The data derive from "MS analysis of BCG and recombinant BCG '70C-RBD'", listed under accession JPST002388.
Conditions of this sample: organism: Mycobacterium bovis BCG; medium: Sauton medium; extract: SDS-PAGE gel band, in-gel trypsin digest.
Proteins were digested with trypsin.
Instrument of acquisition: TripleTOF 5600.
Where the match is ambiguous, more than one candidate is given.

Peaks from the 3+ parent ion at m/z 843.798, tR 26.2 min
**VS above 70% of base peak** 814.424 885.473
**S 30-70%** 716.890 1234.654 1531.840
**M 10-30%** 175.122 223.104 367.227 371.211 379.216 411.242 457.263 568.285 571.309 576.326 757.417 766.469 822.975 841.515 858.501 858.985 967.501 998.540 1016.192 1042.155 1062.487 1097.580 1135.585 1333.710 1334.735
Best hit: VVPGTALQGNLDPAVVLAGWPAVER, fairly high
PTMs: none
Formula: C115H185N31O33
Calculated mass: 2528.3751 Da
Intensity explained: 43%
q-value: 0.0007
Measured neutral mass: 2528.372 Da
Ions assigned: 814.42 y7 | 885.47 y8 | 1531.84 b16 | 998.54 y9 | 571.31 y5 | 1333.71 b14 | 175.12 y1